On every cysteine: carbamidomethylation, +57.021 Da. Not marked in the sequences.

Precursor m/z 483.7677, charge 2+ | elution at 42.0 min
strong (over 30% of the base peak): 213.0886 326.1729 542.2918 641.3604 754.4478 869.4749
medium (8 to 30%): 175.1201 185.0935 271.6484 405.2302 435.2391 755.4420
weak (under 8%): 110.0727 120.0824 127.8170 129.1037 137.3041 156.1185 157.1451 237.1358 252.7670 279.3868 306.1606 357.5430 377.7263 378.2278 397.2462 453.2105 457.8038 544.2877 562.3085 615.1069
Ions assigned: {"y1 +R": 175.1201, "y2 +M": 306.1606, "y3 +V": 405.2302, "y4 +H": 542.2918, "y4++": 271.6484, "y5 +V": 641.3604, "y6 +L": 754.4478, "y6++": 377.7263, "y7 +D": 869.4749, "y7++": 435.2391, "b2 +PD": 213.0886, "b3 +L": 326.1729, "b5 +VH": 562.3085, "b5-H2O": 544.2877, "a2": 185.0935, "internal VH": 237.1358, "immonium H": 110.0727}
Top candidate: PDLVHVMR, 0.99
Calculated monoisotopic mass: 965.5117 Da; Precursor error: +9.5 ppm; Protein's organism: Homo sapiens; Observed mass: 965.521 Da; Stretches of unproven order: none

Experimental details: This sample is of Homo sapiens origin. MS/MS fragmentation: HCD.